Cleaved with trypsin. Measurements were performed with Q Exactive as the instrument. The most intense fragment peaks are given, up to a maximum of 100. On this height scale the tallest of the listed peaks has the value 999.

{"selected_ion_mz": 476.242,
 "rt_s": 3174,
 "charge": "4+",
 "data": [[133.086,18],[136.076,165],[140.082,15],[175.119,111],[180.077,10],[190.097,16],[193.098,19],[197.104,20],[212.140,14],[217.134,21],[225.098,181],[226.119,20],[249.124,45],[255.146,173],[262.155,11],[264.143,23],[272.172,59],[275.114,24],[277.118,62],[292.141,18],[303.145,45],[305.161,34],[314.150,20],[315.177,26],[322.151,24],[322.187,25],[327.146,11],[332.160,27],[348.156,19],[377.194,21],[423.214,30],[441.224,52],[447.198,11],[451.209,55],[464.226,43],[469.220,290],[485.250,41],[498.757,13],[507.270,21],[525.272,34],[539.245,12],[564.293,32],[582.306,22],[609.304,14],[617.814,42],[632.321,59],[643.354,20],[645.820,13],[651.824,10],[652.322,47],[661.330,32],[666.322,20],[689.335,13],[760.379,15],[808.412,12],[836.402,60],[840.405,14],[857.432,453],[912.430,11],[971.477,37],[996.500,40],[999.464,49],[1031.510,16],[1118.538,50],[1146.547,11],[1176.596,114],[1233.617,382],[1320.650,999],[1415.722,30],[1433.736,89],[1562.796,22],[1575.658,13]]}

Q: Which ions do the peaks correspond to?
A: 175.119 y1; 322.187 y2; 485.250 y3; 632.321 y4; 760.379 y5; 857.432 y6; 507.270 y7²⁺; 1176.596 y8; 1233.617 y9; 1320.650 y10; 1433.736 y11; 225.098 b2; 322.151 b3; 469.220 b4; 582.306 b5; 305.161 y2-NH3; 840.405 y6-NH3; 996.500 y7-NH3; 498.757 y7-NH3²⁺; 651.824 y10-H2O²⁺; 1415.722 y11-H2O; 1562.796 y12-H2O; 451.209 b4-H2O; 564.293 b5-H2O; 197.104 a2; 441.224 a4; 226.119 PQ internal; 314.150 SPF-H2O internal; 332.160 SPF internal; 377.194 GYR internal; 464.226 SGYR internal; 136.076 Imm-Y

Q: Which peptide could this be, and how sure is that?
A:
  HSPFLSGYRPQFYFR [0.99]

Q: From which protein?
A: Elongation factor Tu (tufA, A0A0B7GXP9, Treponema phagedenis), residues 321 to 335.

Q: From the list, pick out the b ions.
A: b2, b3, b4 and b5.

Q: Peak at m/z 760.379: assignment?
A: That's y5 at m/z 760.379, in other words the last 5 residues (QFYFR), charge 1+.